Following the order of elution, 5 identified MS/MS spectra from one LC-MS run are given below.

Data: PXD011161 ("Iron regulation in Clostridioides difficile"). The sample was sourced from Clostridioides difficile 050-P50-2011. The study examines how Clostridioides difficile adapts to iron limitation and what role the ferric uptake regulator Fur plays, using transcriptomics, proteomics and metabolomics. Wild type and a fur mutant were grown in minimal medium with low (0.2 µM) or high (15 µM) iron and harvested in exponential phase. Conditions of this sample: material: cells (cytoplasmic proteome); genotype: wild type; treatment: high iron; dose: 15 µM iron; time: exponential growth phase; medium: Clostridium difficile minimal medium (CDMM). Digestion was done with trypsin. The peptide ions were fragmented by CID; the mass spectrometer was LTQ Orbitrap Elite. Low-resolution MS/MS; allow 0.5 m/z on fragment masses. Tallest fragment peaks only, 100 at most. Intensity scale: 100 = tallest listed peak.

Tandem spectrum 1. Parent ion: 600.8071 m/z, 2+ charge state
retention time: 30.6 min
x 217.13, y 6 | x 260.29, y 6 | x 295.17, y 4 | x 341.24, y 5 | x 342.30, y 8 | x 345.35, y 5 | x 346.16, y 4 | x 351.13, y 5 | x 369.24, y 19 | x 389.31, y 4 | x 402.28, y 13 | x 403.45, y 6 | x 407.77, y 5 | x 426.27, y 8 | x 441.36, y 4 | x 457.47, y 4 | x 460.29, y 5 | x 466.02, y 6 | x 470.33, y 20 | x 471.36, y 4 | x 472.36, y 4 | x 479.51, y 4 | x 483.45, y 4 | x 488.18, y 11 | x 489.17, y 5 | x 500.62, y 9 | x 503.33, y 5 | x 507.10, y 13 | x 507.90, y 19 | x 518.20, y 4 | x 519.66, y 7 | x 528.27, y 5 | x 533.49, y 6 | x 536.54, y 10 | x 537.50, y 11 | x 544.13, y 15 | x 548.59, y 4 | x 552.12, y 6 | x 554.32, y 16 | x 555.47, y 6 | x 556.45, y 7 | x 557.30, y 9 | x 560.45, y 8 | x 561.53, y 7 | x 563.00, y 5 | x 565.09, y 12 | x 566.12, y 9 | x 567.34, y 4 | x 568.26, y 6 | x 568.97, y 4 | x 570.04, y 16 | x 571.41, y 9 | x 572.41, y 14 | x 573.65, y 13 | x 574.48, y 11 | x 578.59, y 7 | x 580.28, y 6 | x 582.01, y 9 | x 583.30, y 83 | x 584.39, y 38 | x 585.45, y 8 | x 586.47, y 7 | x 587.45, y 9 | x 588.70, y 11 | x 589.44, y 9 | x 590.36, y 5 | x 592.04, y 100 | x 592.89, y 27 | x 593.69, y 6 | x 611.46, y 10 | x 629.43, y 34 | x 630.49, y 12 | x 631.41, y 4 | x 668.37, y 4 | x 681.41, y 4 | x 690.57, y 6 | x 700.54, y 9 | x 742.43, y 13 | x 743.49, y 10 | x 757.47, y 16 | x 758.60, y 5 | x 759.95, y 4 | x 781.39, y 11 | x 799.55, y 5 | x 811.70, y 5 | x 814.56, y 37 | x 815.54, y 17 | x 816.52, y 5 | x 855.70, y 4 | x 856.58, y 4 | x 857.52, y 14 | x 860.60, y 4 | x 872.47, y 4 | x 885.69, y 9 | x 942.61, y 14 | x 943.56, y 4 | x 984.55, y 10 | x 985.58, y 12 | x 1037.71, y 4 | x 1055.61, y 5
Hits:
1. GGSGGAGGAGGLGGIR (high)
Fragment annotation: [(345.35, "y3"), (402.28, "y4"), (629.43, "y7"), (700.54, "y8"), (757.47, "y9"), (814.56, "y10"), (885.69, "y11"), (942.61, "y12"), (500.62, "y13 2+"), (544.13, "y14 2+"), (799.55, "b12"), (856.58, "b13"), (611.46, "y7-H2O"), (369.24, "b6-H2O"), (426.27, "b7-H2O"), (668.37, "b11-H2O"), (781.39, "b12-H2O"), (554.32, "b9-H2O or y6-H2O"), (592.04, "precursor-H2O 2+"), (630.49, "y7 M+1"), (758.60, "y9 M+1"), (815.54, "y10 M+1"), (943.56, "y12 M+1")]

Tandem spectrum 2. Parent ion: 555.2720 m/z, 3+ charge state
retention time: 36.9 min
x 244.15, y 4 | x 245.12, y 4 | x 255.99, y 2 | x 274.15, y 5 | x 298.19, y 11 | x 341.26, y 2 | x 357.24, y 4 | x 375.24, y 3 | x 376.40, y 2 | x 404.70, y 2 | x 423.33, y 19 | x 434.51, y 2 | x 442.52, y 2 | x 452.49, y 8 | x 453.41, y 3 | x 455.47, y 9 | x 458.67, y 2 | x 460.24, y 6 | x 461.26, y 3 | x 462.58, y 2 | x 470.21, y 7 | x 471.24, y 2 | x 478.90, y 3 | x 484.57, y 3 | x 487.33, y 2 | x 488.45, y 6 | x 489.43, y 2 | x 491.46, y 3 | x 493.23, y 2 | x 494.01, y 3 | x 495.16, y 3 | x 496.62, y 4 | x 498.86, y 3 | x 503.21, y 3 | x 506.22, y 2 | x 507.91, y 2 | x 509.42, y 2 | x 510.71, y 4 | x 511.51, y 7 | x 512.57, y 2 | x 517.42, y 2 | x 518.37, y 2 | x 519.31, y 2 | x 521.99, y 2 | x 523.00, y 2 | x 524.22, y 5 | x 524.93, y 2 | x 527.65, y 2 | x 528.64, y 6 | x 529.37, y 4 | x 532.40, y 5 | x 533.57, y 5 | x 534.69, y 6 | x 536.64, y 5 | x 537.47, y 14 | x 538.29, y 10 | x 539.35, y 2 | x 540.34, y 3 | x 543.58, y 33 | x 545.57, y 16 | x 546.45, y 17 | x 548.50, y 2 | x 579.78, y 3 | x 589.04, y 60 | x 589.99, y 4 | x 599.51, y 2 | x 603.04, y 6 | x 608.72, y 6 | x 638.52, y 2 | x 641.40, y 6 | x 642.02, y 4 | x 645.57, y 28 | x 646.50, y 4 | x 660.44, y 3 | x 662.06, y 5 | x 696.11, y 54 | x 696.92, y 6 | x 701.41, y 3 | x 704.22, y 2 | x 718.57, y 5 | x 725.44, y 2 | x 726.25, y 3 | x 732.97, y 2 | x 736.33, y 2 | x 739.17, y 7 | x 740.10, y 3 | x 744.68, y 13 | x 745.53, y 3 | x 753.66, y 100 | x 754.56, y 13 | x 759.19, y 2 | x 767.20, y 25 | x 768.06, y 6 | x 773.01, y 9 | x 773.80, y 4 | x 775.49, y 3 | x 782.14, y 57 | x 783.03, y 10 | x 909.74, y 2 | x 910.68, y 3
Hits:
1. TGDTISADKDAEALEK (high)
Fragment annotation: [(660.44, "y6"), (775.49, "y7"), (452.49, "y8 2+"), (545.57, "y10 2+"), (589.04, "y11 2+"), (645.57, "y12 2+"), (696.11, "y13 2+"), (753.66, "y14 2+"), (782.14, "y15 2+"), (274.15, "b3"), (375.24, "b4"), (773.01, "y15-H2O 2+")]

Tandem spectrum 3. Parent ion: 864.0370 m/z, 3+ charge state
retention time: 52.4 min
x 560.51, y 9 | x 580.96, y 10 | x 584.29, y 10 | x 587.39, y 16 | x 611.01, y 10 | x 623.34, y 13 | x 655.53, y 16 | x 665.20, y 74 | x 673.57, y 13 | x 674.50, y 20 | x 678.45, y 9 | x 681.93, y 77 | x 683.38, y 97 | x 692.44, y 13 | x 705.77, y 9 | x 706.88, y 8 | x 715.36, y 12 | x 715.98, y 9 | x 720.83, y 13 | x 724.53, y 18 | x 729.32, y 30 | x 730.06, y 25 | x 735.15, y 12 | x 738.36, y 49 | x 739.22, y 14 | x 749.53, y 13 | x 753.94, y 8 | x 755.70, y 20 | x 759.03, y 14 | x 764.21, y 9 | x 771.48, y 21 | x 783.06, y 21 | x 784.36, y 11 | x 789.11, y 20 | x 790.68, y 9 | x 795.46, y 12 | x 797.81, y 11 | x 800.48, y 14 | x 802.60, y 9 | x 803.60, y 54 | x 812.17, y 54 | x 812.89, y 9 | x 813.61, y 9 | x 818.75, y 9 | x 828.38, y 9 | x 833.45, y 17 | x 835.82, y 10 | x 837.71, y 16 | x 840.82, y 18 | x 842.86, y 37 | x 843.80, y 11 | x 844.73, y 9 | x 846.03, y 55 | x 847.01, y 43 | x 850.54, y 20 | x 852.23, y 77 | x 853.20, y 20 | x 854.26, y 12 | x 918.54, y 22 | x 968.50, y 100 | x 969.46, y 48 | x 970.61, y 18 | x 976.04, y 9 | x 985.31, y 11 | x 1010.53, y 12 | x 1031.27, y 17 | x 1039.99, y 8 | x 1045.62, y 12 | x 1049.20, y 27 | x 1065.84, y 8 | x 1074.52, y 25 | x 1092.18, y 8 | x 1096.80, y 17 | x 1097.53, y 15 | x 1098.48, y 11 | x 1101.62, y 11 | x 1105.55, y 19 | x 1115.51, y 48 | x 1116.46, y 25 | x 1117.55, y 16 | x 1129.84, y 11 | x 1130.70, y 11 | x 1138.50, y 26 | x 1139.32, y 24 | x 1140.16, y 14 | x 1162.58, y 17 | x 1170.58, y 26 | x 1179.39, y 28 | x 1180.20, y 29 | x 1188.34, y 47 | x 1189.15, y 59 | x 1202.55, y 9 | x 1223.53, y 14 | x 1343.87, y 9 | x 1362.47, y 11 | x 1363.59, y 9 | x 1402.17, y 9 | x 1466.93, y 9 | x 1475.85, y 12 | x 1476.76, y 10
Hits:
1. NTVENEDDKDSDLFTEDELM[Oxidation]SK (high)
Fragment annotation: [(623.34, "y5"), (738.36, "y6"), (968.50, "y8"), (1115.51, "y9"), (715.98, "y12 2+"), (837.71, "y14 2+"), (1138.50, "y19 2+"), (1188.34, "y20 2+"), (580.96, "b10 2+"), (1362.47, "b12"), (681.93, "b12 2+"), (812.17, "b14 2+"), (1049.20, "b18 2+"), (1105.55, "b19 2+"), (784.36, "b7-H2O"), (729.32, "b13-H2O 2+"), (739.22, "y6 M+1"), (969.46, "y8 M+1"), (1116.46, "y9 M+1"), (1363.59, "b12 M+1")]

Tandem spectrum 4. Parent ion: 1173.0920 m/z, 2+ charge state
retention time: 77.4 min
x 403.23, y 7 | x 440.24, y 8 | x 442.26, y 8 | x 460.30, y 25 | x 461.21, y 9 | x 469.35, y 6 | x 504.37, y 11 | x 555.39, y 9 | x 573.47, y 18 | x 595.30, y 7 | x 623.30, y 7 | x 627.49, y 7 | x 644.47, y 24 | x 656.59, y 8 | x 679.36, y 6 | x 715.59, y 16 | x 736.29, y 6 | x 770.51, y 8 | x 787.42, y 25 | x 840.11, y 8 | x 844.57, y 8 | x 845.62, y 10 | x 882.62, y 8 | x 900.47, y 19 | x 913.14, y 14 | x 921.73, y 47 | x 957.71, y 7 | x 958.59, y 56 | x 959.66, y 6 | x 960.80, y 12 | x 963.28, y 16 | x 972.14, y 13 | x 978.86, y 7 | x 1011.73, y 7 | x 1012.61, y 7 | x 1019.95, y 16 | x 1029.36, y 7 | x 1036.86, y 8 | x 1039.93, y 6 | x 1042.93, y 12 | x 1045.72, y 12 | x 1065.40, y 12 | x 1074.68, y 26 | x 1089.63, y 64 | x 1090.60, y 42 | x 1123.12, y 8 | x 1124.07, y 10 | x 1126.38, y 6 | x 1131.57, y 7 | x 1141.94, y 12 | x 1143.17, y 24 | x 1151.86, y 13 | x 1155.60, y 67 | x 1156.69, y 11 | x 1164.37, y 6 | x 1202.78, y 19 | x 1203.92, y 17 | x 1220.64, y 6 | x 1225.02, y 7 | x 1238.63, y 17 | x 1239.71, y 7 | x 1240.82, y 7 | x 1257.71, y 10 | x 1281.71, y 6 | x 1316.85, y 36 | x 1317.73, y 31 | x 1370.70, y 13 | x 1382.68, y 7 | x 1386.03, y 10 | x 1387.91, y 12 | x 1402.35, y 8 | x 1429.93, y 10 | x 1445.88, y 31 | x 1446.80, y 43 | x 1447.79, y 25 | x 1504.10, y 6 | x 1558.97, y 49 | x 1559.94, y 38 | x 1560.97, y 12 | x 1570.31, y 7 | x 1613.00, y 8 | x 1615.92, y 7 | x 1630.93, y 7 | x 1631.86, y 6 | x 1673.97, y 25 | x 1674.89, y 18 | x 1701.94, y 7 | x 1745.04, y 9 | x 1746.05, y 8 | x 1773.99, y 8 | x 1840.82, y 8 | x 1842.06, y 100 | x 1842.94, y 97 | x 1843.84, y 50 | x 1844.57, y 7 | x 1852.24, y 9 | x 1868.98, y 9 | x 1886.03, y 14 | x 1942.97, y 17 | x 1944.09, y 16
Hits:
1. TPGFTPADIENLMNEAAILTAR (high)
Fragment annotation: [(460.30, "y4"), (573.47, "y5"), (644.47, "y6"), (715.59, "y7"), (844.57, "y8"), (958.59, "y9"), (1089.63, "y10"), (1202.78, "y11"), (1316.85, "y12"), (1445.88, "y13"), (1558.97, "y14"), (1673.97, "y15"), (1745.04, "y16"), (1842.06, "y17"), (921.73, "y17 2+"), (1942.97, "y18"), (972.14, "y18 2+"), (1045.72, "y19 2+"), (403.23, "b4"), (504.37, "b5"), (787.42, "b8"), (900.47, "b9"), (1630.93, "b15"), (1701.94, "b16"), (1886.03, "b18"), (442.26, "y4-H2O"), (555.39, "y5-H2O"), (627.49, "y6-NH3"), (963.28, "y18-H2O 2+"), (882.62, "b9-H2O"), (1238.63, "b12-H2O"), (1370.70, "b13-NH3"), (1868.98, "b18-NH3"), (1164.37, "precursor-H2O 2+"), (461.21, "y4 M+1"), (959.66, "y9 M+1"), (1090.60, "y10 M+1"), (1203.92, "y11 M+1"), (1317.73, "y12 M+1"), (1559.94, "y14 M+1"), (1631.86, "b15 M+1"), (1674.89, "y15 M+1"), (1746.05, "y16 M+1"), (1842.94, "y17 M+1"), (1944.09, "y18 M+1")]

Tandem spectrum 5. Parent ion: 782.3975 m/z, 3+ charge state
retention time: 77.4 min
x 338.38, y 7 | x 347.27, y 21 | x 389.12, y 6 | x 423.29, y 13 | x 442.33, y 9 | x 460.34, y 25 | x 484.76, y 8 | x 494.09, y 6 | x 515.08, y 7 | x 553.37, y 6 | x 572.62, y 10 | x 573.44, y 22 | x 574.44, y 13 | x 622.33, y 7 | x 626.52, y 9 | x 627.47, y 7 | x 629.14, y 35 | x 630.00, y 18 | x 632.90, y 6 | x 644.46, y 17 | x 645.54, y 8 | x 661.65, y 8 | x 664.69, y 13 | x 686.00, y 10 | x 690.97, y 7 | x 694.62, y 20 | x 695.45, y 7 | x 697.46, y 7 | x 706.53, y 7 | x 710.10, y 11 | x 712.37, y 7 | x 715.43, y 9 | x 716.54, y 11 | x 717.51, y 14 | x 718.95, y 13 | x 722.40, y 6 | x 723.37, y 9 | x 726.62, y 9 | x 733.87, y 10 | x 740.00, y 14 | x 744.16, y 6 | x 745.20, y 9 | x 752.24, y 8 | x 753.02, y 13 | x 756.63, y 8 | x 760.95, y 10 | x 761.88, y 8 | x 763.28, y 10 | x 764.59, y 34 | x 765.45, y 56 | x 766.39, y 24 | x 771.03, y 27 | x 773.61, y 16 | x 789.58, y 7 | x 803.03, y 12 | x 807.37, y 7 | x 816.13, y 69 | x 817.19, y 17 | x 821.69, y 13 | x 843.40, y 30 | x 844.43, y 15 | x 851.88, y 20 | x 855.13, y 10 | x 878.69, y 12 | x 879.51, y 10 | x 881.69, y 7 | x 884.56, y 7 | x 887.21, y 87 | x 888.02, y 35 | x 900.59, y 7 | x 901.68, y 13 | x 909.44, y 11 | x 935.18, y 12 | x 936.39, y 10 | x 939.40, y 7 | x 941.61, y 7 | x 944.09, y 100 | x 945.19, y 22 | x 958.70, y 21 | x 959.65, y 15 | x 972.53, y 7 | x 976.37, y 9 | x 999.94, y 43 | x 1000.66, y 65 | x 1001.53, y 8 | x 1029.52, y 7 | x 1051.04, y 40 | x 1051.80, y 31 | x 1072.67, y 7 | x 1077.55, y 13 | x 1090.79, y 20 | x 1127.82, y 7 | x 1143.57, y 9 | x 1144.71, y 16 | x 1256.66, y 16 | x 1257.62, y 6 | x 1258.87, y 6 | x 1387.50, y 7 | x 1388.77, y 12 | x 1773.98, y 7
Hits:
1. TPGFTPADIENLMNEAAILTAR (fairly high)
Fragment annotation: [(347.27, "y3"), (460.34, "y4"), (573.44, "y5"), (644.46, "y6"), (715.43, "y7"), (958.70, "y9"), (723.37, "y13 2+"), (900.59, "b9"), (1029.52, "b10"), (1143.57, "b11"), (572.62, "b11 2+"), (1256.66, "b12"), (629.14, "b12 2+"), (694.62, "b13 2+"), (816.13, "b15 2+"), (887.21, "b17 2+"), (999.94, "b19 2+"), (442.33, "y4-H2O"), (626.52, "y6-H2O"), (697.46, "y7-H2O"), (941.61, "y9-NH3"), (1072.67, "y10-NH3"), (771.03, "y14-H2O 2+"), (645.54, "y6 M+1"), (959.65, "y9 M+1"), (1257.62, "b12 M+1")]